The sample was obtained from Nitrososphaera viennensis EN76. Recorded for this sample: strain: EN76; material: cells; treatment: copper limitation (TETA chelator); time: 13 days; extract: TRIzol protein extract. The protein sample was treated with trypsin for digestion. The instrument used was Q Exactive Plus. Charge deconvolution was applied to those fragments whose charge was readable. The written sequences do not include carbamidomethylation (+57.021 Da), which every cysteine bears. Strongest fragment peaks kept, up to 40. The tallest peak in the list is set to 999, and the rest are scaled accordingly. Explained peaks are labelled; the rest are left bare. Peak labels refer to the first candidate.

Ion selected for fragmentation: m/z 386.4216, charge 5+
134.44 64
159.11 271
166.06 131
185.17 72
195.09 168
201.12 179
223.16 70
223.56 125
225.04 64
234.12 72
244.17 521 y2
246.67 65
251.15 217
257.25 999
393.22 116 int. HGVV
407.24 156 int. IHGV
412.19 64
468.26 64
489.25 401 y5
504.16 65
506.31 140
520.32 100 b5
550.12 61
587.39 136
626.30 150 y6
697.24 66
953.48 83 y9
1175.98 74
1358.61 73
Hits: {"LIHGVVLDKEVVHGGMPK": 0.90}
Modified residues: none | Elemental formula: C87H146N24O23S | Theoretical neutral mass: 1927.0713 Da | Intensity explained: 32% | Bond coverage: 5 of 17 | Species: Nitrososphaera viennensis